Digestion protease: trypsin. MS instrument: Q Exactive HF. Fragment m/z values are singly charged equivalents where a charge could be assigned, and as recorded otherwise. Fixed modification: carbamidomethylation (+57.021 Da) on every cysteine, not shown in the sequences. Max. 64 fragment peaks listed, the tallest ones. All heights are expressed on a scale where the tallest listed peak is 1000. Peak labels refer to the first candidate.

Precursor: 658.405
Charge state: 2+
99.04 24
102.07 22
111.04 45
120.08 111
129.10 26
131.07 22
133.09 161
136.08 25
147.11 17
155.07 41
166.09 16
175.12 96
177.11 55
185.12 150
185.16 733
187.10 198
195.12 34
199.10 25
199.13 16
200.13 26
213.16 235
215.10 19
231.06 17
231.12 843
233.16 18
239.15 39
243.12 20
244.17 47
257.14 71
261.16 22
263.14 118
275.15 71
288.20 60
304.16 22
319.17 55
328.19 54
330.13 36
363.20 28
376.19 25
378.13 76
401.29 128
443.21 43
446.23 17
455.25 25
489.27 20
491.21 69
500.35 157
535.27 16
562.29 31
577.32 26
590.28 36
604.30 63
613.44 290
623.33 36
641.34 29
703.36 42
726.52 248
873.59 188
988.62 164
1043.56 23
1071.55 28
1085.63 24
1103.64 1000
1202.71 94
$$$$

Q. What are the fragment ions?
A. 175.12 y1 +R, 288.20 y2 +L, 401.29 y3 +L, 500.35 y4 +V, 613.44 y5 +L, 726.52 y6 +L, 873.59 y7 +F, 988.62 y8 +D, 1103.64 y9 +D, 1202.71 y10 +V, 213.16 b2 +LV, 328.19 b3 +D, 443.21 b4 +D, 590.28 b5 +F, 703.36 b6 +L, 1085.63 y9-18, 185.16 a2, 562.29 a5, 215.10 internal VD, 233.16 internal FL-28, 261.16 internal FL, 330.13 internal VDD, 376.19 internal DFL, 378.13 internal DDF, 489.27 internal DFLL, 491.21 internal DDFL, 120.08 imm F

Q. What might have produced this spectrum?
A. LVDDFLLVLLR (99%)

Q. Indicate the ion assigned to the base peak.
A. It is y9 at m/z 1103.64: the last 9 residues (DDFLLVLLR), charge 1+.

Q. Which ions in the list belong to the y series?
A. y1, y2, y3, y4, y5, y6, y7, y8, y9 and y10.

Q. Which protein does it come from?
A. Uncharacterized protein (C24_LOCUS15019, A0A5S9XIU0), residues 353 to 363 (other genes whose proteins hold it: 8).

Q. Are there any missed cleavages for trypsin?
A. No missed cleavages.